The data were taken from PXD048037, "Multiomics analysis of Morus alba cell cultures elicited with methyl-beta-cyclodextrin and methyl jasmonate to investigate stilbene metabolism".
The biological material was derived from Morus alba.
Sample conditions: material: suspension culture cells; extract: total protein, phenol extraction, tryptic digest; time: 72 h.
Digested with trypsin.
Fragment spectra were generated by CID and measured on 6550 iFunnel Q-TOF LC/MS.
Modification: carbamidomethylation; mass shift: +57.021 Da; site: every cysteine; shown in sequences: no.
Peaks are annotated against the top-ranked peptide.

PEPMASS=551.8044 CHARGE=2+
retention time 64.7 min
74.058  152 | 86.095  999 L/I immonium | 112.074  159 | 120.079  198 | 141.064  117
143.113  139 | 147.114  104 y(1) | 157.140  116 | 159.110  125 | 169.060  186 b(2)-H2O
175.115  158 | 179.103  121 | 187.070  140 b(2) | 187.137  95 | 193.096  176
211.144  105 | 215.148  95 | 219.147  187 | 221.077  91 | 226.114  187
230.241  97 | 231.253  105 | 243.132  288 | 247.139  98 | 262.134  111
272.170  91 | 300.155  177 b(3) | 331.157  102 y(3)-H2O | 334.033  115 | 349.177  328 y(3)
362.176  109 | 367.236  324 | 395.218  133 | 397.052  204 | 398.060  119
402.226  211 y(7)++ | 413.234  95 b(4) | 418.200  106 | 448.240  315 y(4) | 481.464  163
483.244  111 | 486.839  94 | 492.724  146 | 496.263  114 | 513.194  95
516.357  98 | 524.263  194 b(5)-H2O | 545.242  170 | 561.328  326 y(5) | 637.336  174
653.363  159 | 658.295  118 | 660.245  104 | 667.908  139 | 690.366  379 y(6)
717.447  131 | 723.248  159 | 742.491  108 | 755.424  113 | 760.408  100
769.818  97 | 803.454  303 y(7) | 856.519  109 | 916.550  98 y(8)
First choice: EGLLQ[Deamidated]LVSDK - 99%
Modifications: deamidation on Q5; Formula: C48H83N11O18; Error: +2.3 ppm; Explained intensity: 37%; Cleavages seen: 7 of 9; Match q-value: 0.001; Neutral mass: 1101.594 Da; Stretches of unproven order: E1-G2, S8-D9